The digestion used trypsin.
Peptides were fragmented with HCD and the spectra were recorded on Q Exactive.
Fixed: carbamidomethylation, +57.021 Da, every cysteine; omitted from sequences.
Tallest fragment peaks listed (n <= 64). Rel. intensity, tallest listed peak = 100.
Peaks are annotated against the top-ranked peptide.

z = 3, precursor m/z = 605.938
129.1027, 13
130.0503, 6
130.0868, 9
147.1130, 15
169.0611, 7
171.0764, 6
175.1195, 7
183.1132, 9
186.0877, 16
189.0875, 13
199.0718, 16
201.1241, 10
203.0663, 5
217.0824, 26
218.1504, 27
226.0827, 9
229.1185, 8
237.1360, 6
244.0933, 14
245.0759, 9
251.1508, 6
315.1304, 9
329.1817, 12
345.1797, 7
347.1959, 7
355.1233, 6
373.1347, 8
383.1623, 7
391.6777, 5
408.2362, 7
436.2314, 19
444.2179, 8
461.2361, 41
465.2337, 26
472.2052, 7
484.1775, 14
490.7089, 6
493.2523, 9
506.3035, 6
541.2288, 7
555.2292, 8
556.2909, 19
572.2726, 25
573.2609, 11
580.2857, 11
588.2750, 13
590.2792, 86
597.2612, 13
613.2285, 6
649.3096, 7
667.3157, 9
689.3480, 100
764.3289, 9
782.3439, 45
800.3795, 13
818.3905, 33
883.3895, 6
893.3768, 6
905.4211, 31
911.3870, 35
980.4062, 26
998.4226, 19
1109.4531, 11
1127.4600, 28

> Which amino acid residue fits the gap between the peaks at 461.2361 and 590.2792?
Taking the difference yields 129.0431, in agreement with glutamate (E), residue mass 129.0426.

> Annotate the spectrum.
147.1130 [y1 +K], 218.1504 [y2 +A], 347.1959 [y3 +E], 461.2361 [y4 +N], 590.2792 [y5 +E], 689.3480 [y6 +V], 345.1797 [y6++], 818.3905 [y7 +E], 905.4211 [y8 +S], 186.0877 [b2 +GQ], 436.2314 [b4 +LH], 493.2523 [b5 +G], 580.2857 [b6 +S], 667.3157 [b7 +S], 782.3439 [b8 +D], 391.6777 [b8++], 911.3870 [b9 +E], 998.4226 [b10 +S], 1127.4600 [b11 +E], 129.1027 [y1-H2O], 130.0868 [y1-NH3], 201.1241 [y2-NH3], 329.1817 [y3-H2O], 572.2726 [y5-H2O], 800.3795 [y7-H2O], 169.0611 [b2-NH3], 649.3096 [b7-H2O], 764.3289 [b8-H2O], 383.1623 [b8-NH3++], 893.3768 [b9-H2O], 980.4062 [b10-H2O], 490.7089 [b10-H2O++], 1109.4531 [b11-H2O], 555.2292 [b11-H2O++], 408.2362 [a4], 883.3895 [a9], 189.0875 [ES-CO internal], 199.0718 [ES-H2O internal], 203.0663 [SD internal], 217.0824 [ES internal], 226.0827 [EN-H2O internal], 229.1185 [EV internal], 244.0933 [EN internal], 245.0759 [DE internal], 251.1508 [LH internal], 315.1304 [NEA internal], 355.1233 [ENE-H2O internal], 373.1347 [ENE internal], 472.2052 [EVEN internal]

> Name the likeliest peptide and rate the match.
GQLHGSSDESEVENEAK
Assignment confidence: very high
Other possibilities: nothing close

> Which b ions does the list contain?
b2, b4, b5, b6, b7, b8, b9, b10 and b11.

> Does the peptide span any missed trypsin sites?
The peptide contains none.